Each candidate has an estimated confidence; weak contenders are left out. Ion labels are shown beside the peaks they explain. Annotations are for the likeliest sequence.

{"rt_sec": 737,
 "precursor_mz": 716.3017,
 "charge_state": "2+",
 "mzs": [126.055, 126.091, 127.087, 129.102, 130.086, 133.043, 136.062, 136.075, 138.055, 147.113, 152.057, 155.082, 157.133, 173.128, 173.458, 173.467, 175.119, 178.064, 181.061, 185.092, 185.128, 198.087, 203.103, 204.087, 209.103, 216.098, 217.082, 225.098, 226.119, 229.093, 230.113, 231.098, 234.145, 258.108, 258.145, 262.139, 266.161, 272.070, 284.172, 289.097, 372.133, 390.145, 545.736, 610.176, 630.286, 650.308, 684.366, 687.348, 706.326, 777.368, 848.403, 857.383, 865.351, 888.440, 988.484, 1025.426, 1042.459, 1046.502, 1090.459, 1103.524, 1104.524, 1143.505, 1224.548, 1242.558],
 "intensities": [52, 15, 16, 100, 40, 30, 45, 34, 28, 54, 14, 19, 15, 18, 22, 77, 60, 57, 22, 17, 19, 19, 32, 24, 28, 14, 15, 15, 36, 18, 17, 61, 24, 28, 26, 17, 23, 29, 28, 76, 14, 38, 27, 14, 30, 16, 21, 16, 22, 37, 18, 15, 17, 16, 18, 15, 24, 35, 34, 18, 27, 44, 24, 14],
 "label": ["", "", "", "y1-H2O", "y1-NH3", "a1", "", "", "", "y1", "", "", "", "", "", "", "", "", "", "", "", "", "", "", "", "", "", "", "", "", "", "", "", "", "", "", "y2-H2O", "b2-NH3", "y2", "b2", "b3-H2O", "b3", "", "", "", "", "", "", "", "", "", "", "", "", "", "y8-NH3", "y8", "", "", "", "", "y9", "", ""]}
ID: C[Carbamidomethyl]QTWDDENVHK
How sure: 0.70
Measured neutral mass: 1430.589 Da

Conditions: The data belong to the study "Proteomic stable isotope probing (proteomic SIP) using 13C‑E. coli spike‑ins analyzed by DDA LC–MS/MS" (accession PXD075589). Recorded for this sample: organism: mouse gut microbiome with Escherichia coli spike-in; material: feces peptides spiked with E. coli peptides; treatment: 13C-labeled E. coli peptide spike-in; dose: 2 atom% 13C. The digesting enzyme was trypsin. The peptide ions were fragmented by HCD; the mass spectrometer was Orbitrap Fusion.